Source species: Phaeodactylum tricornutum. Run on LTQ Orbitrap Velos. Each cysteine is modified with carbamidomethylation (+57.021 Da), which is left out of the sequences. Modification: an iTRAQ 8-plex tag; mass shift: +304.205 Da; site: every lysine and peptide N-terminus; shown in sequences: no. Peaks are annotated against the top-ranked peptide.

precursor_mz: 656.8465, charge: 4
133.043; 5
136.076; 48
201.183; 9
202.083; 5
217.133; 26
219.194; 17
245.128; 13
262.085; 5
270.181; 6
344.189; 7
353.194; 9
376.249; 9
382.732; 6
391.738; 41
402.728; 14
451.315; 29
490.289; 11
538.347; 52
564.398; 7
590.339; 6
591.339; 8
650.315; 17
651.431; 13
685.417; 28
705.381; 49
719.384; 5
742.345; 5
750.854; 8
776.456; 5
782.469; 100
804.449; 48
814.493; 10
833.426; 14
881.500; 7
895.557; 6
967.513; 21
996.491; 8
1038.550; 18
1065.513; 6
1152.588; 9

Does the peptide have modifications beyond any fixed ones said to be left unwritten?
Yes: oxidation on M9.

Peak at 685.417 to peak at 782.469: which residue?
Measured gap 97.052 versus residue mass 97.053: a match to proline (P).

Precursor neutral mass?
By the relation M = (m/z − 1.00728) × 4, M is 2623.357 Da.

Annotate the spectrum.
451.32: y1 +K | 538.35: y2 +S | 685.42: y3 +F | 782.47: y4 +P | 391.74: y4(2+) | 895.56: y5 +L | 376.25: b1 +A | 490.29: b2 +N | 591.34: b3 +T | 705.38: b4 +N | 804.45: b5 +V | 967.51: b6 +Y | 1038.55: b7 +A | 1152.59: b8 +N | 382.73: y4-H2O(2+) | 776.46: a5 | 202.08: internal NS | 217.13: internal PF-CO | 245.13: internal PF | 262.09: internal NM[Oxidation] | 136.08: imm Y

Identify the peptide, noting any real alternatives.
  ANTNVYANM[Oxidation]NSGATLPFSK, high

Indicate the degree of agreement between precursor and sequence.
+1.6 ppm, based on a calculated m/z of 656.8454.